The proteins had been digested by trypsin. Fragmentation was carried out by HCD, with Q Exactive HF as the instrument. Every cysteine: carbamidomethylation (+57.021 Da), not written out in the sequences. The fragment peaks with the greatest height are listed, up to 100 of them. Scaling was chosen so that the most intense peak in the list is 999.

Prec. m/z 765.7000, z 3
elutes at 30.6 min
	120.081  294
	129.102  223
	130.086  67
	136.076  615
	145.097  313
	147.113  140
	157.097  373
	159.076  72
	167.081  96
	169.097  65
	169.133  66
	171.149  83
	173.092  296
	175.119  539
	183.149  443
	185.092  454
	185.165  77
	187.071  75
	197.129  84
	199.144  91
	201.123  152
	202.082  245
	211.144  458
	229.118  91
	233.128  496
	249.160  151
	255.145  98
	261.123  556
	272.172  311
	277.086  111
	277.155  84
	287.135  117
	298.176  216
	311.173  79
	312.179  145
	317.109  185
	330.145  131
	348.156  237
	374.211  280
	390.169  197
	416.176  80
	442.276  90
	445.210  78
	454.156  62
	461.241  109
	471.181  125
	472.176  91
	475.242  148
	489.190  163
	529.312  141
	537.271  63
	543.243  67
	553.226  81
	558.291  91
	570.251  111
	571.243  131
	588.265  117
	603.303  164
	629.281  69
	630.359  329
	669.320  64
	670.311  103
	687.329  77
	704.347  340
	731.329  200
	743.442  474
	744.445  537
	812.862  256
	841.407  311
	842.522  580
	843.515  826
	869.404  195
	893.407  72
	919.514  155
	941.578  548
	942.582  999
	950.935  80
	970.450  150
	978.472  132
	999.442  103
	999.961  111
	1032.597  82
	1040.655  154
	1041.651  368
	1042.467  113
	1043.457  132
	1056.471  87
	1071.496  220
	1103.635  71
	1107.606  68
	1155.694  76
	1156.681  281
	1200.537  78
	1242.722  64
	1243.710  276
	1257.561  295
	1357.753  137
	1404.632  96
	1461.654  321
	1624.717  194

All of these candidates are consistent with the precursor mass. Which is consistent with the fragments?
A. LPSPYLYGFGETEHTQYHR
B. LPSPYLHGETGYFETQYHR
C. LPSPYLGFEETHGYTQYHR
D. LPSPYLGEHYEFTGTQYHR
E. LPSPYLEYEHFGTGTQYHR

Choice A, LPSPYLYGFGETEHTQYHR.

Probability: 99%
Fragment matches:
175.12 y(1) +R
312.18 y(2) +H
475.24 y(3) +Y
603.30 y(4) +Q
704.35 y(5) +T
841.41 y(6) +H
970.45 y(7) +E
1071.50 y(8) +T
1200.54 y(9) +E
1257.56 y(10) +G
629.28 y(10)++
1404.63 y(11) +F
1461.65 y(12) +G
731.33 y(12)++
1624.72 y(13) +Y
812.86 y(13)++
869.40 y(14)++ +L
950.94 y(15)++ +Y
211.14 b(2) +LP
298.18 b(3) +S
558.29 b(5) +PY
183.15 a(2)
330.15 SPY-H2O internal
348.16 SPY internal
445.21 PSPY internal
461.24 SPYL internal
537.27 PYLY internal
120.08 immonium F
136.08 immonium Y
Probably mixed in: TANSDVVVITSGIPR, charge 2, m/z 764.92; its peaks: b(2) 173.09, y(2) 272.17, b(3) 287.14, y(4) 442.28, y(5) 529.31, b(6) 588.27, y(6) 630.36, b(7) 687.33, y(7) 743.44, y(9) 941.58